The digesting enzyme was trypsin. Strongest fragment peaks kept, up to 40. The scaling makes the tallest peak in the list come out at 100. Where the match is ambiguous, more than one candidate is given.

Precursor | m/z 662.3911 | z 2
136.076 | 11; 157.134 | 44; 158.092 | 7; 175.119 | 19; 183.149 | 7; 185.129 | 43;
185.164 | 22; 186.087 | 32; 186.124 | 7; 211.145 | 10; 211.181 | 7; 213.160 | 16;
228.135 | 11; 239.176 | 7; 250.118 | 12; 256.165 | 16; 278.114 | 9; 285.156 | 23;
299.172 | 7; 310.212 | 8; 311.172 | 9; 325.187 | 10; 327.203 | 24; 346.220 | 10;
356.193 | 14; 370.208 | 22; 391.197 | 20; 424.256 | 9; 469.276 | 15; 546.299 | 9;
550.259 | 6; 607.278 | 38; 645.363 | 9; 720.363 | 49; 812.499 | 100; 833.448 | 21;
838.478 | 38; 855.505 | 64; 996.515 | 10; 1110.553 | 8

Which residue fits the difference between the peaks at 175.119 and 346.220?
Gap of 171.101 observed, consistent with residue mass 171.101 for lysine (K) with carbamylation.

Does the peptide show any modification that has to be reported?
Yes, the peptide carries carbamylation on K11.

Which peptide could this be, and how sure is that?
AIANVPLVAEK[+43.0058]R
Confidence: 90%

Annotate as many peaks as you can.
157.134 a2; 158.092 y1-NH3; 175.119 y1; 185.129 b2; 256.165 b3; 285.156 int. ANV; 299.172 int. IAN; 310.212 int. VPL; 311.172 int. NVP; 346.220 y2; 370.208 b4; 424.256 int. NVPL; 469.276 b5; 546.299 y4; 645.363 y5; 838.478 y7-NH3; 855.505 y7